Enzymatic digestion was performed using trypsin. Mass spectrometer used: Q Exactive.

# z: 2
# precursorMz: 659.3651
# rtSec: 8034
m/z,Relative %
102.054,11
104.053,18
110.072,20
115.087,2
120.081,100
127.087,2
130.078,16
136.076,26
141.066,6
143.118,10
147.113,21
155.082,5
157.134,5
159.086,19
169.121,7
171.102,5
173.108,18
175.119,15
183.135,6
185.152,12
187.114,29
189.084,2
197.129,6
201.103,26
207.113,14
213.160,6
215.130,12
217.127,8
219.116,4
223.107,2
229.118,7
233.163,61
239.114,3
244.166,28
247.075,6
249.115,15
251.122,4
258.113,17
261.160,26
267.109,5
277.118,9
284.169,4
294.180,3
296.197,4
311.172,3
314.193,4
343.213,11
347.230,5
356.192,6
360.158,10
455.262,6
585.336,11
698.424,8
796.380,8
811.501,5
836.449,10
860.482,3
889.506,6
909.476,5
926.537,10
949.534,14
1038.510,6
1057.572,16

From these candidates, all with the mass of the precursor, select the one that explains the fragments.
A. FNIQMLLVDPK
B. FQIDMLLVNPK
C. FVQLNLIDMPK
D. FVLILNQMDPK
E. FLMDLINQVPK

E; FLMDLINQVPK. Number of matched b and y ions: 3 for A, 2 for B, 2 for C, 2 for D and 8 for E.

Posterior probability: 99%
Ion assignments:
147.11: y1
244.17: y2
585.34: y5
698.42: y6
811.50: y7
926.54: y8
1057.57: y9
261.16: b2
233.16: a2
356.19: int. INQ
360.16: int. LMD
455.26: int. INQV
104.05: M immonium
120.08: F immonium